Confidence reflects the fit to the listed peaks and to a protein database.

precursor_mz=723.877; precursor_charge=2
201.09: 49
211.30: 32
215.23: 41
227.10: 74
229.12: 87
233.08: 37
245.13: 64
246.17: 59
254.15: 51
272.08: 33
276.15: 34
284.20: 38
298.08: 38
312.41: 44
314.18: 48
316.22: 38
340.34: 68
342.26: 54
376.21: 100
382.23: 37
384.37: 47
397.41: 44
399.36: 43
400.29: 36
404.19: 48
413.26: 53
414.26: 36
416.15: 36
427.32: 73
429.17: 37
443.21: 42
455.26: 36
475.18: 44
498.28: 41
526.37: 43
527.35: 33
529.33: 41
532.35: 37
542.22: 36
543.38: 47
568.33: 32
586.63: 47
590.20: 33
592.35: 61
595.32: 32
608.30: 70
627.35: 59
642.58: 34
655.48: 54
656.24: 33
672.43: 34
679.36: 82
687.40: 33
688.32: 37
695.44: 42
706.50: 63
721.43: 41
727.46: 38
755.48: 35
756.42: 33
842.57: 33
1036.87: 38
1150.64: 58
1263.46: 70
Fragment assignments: 246.17 y2+, 404.19 y4+, 532.35 y5+, 679.36 y6+, 229.12 b2+, 342.26 b3+, 429.17 b4+, 526.37 b5+, 201.09 a2+, 314.18 a3+
Possible peptides:
#1 IDISPEIFQGTIN	moderate, 80%
Neutral mass: 1445.739 Da

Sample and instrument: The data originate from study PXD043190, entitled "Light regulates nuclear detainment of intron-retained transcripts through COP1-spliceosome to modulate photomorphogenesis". Taxon: Arabidopsis thaliana. Sample conditions: genotype: DCS4 overexpression (Flag tag); treatment: immunoprecipitation bait DCS4 (Flag tag). Digestion enzyme: trypsin. Data were collected with HCD fragmentation on Orbitrap Fusion. Fragment masses are of low resolution, good to about 0.5 m/z.